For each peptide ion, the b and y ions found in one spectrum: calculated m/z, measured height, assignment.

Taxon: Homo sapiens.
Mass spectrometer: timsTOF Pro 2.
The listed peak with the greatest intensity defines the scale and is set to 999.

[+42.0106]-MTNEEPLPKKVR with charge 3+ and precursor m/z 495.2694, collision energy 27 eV
314.219 478 y(5)++
370.761 478 y(6)++
402.282 234 y(3)
419.287 999 y(7)++
530.377 244 y(4)
548.330 893 y(9)++
605.351 563 y(10)++
627.430 500 y(5)
655.875 489 y(11)++
740.514 266 y(6)
837.567 765 y(7)

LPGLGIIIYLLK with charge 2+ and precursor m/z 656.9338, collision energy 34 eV
268.166 776 b(3)
373.281 315 y(3)
381.250 670 b(4)
438.271 276 b(5)
536.344 145 y(4)
551.355 315 b(6)
649.428 868 y(5)
664.439 592 b(7)
762.512 749 y(6)
777.523 302 b(8)
875.596 736 y(7)
932.618 999 y(8)
940.587 289 b(9)
1045.702 289 y(9)
1053.671 394 b(10)
1102.723 171 y(10)
1199.776 539 y(11)

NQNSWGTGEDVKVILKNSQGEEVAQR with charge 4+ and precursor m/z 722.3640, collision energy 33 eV
243.109 302 b(2)
357.152 184 b(3)
374.215 579 y(3)
473.283 657 y(4)
602.326 302 y(5)
623.313 841 y(11)++
679.855 631 y(12)++
731.368 131 y(6)
736.397 276 y(13)++
785.931 276 y(14)++
788.390 145 y(7)
916.448 736 y(8)
942.484 145 b(17)++
957.026 500 y(17)++
1117.523 329 y(10)
1129.093 999 y(21)++

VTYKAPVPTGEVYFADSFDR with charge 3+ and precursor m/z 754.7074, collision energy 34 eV
437.214 138 y(3)
507.785 299 b(10)++
524.246 368 y(4)
563.319 425 b(5)
572.306 517 b(11)++
621.840 390 b(12)++
639.273 161 y(5)
660.372 448 b(6)
710.310 999 y(6)
759.440 597 b(7)
857.379 964 y(7)
957.540 425 b(9)
1014.562 413 b(10)
1020.442 597 y(8)
1031.500 299 y(18)++
1044.502 115 b(19)++
1119.510 115 y(9)
1143.604 609 b(11)
1242.673 115 b(12)
1405.736 126 b(13)
1503.675 115 y(13)

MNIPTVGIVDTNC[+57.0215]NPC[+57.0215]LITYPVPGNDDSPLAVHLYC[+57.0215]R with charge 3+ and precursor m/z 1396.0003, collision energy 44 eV
608.319 351 y(10)++
826.449 324 b(8)
857.404 702 y(15)++
955.465 310 y(17)++
1036.997 837 y(18)++
1087.520 297 y(19)++
1330.657 999 y(11)
1523.204 283 y(26)++

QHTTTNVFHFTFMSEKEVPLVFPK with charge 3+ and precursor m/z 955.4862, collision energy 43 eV
244.166 899 y(2)
266.125 416 b(2)
350.723 999 y(6)++
367.172 866 b(3)
391.234 799 y(3)
468.220 350 b(4)
490.302 466 y(4)
533.757 566 b(9)++
603.386 666 y(5)
607.291 200 b(10)++
657.815 200 b(11)++
700.439 383 y(6)
782.379 749 b(7)
799.508 533 y(7)
899.976 866 y(15)++
928.550 166 y(8)
929.448 166 b(8)
1042.040 183 y(17)++
1056.645 333 y(9)
1066.506 633 b(9)
1091.574 416 y(18)++
1148.595 483 y(19)++
1199.119 483 y(20)++
1249.643 383 y(21)++
1272.720 166 y(11)
1300.167 766 y(22)++
1403.760 333 y(12)
1651.876 166 y(14)

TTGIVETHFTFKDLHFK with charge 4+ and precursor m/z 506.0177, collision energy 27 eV
294.181 559 y(2)
544.324 420 y(4)
591.819 839 y(9)++
659.351 919 y(5)
660.348 899 y(10)++
775.394 939 y(12)++
824.928 420 y(13)++
839.426 999 b(8)
934.515 440 y(7)
1035.562 480 y(8)
1182.631 440 y(9)

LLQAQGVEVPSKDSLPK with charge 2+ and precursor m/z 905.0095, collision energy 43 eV
227.175 544 b(2)
244.166 139 y(2)
355.234 129 b(3)
357.250 633 y(3)
426.271 524 b(4)
444.282 139 y(4)
554.330 791 b(5)
559.309 247 y(5)
611.351 613 b(6)
687.404 435 y(6)
710.420 109 b(7)
774.436 129 y(7)
839.462 455 b(8)
871.488 831 y(8)
938.531 396 b(9)
970.557 485 y(9)
1099.599 99 y(10)
1198.668 208 y(11)
1255.689 999 y(12)
1365.737 495 b(13)
1383.748 406 y(13)
1452.769 445 b(14)
1454.785 119 y(14)
1565.853 99 b(15)

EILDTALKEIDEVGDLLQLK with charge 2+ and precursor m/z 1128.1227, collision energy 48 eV
388.255 271 y(3)
501.340 194 y(4)
614.424 340 y(5)
643.330 659 b(6)
756.414 107 b(7)
786.472 378 y(7)
1013.551 330 b(9)
1014.583 126 y(9)
1126.635 252 b(10)
1129.610 999 y(10)
1241.662 242 b(11)
1242.694 213 y(11)
1371.737 281 y(12)
1469.773 466 b(13)
1499.832 281 y(13)

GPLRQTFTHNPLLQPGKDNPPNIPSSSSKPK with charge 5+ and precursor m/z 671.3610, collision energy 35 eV
244.166 226 y(2)
409.224 408 y(8)++
459.293 352 y(4)
465.766 132 y(9)++
519.778 157 b(9)++
546.325 239 y(5)
576.799 999 b(10)++
625.325 647 b(11)++
633.357 465 y(6)
676.862 289 y(13)++
681.867 346 b(12)++
720.389 232 y(7)
738.410 358 b(13)++
800.441 138 b(7)
802.439 151 b(14)++
817.441 346 y(8)
901.489 270 b(8)
1038.548 189 b(9)
1044.568 352 y(10)
1058.058 182 b(19)++
1152.591 82 b(10)
1212.133 383 b(22)++
1226.651 126 y(23)++
1238.674 69 y(12)
1362.728 138 b(12)
1475.812 251 b(13)